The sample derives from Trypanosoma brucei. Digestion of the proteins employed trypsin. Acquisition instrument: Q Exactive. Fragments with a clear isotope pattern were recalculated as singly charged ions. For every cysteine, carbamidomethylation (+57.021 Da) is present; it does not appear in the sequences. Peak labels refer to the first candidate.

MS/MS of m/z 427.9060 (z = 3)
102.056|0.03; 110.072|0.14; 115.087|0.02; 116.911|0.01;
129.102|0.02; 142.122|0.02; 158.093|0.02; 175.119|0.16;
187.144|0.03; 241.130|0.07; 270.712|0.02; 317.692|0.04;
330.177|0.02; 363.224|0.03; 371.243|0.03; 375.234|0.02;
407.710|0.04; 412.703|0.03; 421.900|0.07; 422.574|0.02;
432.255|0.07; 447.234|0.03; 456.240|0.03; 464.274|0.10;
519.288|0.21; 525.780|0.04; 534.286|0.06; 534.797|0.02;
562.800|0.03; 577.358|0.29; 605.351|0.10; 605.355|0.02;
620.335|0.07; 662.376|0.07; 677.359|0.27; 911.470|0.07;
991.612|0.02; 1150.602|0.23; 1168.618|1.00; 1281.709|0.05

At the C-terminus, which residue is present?
Residue: arginine (R).

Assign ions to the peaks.
175.12  y1 +R
375.23  y3 +TV
432.26  y4 +G
519.29  y5 +S
620.34  y6 +T
677.36  y7 +G
407.71  y8(2+) +H
911.47  y9 +P
456.24  y9(2+)
534.29  y10(2+) +R
1168.62  y11 +T
371.24  b3 +ITR
605.35  b5 +PH
662.38  b6 +G
158.09  y1-NH3
330.18  y7-H2O(2+)
447.23  y9-H2O(2+)
525.78  y10-NH3(2+)
1150.60  y11-H2O
187.14  a2
577.36  a5
421.90  prec-H2O(3+)
1281.71  prec
110.07  immonium H

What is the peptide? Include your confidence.
* ITRPHGTSGTVR - 0.99

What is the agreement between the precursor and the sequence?
The mass error is +1.0 ppm, as the calculated m/z is 427.9056.